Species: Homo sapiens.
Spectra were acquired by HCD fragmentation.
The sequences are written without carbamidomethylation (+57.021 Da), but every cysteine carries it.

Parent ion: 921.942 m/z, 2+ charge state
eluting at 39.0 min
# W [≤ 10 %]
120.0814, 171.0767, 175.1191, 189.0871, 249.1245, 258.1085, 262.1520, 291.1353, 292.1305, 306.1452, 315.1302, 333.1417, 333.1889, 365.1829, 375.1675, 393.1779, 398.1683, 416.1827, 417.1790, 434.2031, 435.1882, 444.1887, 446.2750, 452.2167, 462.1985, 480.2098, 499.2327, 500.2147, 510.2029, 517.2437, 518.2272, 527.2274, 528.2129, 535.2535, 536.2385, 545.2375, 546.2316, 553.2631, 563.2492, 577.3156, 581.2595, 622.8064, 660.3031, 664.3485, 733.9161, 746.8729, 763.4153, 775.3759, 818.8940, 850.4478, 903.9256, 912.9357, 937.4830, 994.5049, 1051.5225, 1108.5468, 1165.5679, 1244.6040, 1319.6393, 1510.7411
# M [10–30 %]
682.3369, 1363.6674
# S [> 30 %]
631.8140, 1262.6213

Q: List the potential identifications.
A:
#1 STSGFTPGGGGSSVSMIASR [99%]

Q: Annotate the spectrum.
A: {"y14": 1262.62, "y14++": 631.81, "y15++": 682.34, "y15": 1363.67, "y13": 1165.57, "b6-H2O": 563.25, "b6": 581.26, "y6": 664.35, "y12": 1108.55, "int TSGF": 393.18, "y3": 333.19, "y11": 1051.52, "imm F": 120.08, "int SGF": 292.13, "a5": 452.22, "b4-H2O": 315.13, "b5-H2O": 462.20, "y8": 850.45, "y10": 994.50, "precursor-H2O++": 912.94, "y4": 446.28, "y9": 937.48, "b5": 480.21, "y14-H2O": 1244.60, "int FT": 249.12, "y2": 262.15, "a6": 553.26, "y5": 577.32, "y7": 763.42, "int GFT": 306.15, "b4": 333.14, "b2-H2O": 171.08, "y18-H2O++": 818.89, "b3-H2O": 258.11, "y16": 1510.74, "y1": 175.12, "b2": 189.09, "b7-H2O": 660.30, "y14-H2O++": 622.81, "y16-H2O++": 746.87, "y17-H2O++": 775.38}

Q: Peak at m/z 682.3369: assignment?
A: m/z 682.3369 represents y15++, namely the last 15 residues (TPGGGGSSVSMIASR), charge 2+.

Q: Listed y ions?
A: y1, y2, y3, y4, y5, y6, y7, y8, y9, y10, y11, y12, y13, y14, y15 and y16.

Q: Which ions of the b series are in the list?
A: b2, b4, b5 and b6.